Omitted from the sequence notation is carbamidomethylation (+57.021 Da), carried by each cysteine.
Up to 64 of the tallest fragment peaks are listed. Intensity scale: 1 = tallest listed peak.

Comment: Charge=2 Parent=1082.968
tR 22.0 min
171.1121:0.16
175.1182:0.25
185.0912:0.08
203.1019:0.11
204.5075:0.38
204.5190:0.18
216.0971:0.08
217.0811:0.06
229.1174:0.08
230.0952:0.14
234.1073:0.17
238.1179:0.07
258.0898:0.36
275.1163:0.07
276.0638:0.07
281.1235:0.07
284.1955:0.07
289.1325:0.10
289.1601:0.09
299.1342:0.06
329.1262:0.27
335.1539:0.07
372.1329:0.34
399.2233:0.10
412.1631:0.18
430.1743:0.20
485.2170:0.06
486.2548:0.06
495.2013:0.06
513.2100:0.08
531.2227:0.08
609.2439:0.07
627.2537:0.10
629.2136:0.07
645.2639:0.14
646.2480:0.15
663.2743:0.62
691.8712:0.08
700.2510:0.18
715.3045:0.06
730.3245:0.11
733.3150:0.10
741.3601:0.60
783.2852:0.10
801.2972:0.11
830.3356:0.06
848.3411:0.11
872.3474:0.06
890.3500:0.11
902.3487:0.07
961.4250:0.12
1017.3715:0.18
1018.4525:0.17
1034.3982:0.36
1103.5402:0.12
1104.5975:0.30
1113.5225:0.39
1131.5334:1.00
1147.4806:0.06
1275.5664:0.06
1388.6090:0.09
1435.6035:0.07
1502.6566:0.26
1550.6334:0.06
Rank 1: GLLDSEDCKLPCNPCATTN, 99%
Mods: only the fixed ones
Formula: C86H141N25O34S3
Explained intensity: 67%
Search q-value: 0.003
Order not fixed by the main ion series: G1-L2, P11-C12, P14-A16, T18-N19
Peak assignments: 234.11 is y2 | 335.15 is y3 | 663.27 is y6 | 1034.40 is y9 | 1147.48 is y10 | 1275.57 is y11 | 1435.60 is y12 | 1550.63 is y13 | 171.11 is b2 | 284.20 is b3 | 399.22 is b4 | 486.25 is b5 | 730.32 is b7 | 890.35 is b8 | 1018.45 is b9 | 1131.53 is b10 | 1388.61 is b12 | 1502.66 is b13 | 216.10 is y2-18 | 217.08 is y2-17 | 645.26 is y6-18 | 646.25 is y6-17 | 1017.37 is y9-17 | 872.35 is b8-18 | 1113.52 is b10-18 | 1103.54 is a10 | 185.09 is int(TT-18) | 203.10 is int(TT) | 229.12 is int(LD) | 230.10 is int(PC-28) | 258.09 is int(PC) | 276.06 is int(DC) | 289.13 is int(CK) | 329.13 is int(PCA) | 372.13 is int(PCN) | 430.17 is int(PCAT) | 485.22 is int(LPCN) | 531.22 is int(PCATT) | 629.21 is int(PCNPC) | 700.25 is int(PCNPCA)

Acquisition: Source species: Mus musculus. Sample details: genotype: wild type; treatment: anti-MCCA antibody pull-down. Cleavage enzyme: trypsin. The measurements used Q Exactive as the mass spectrometer and HCD for fragmentation.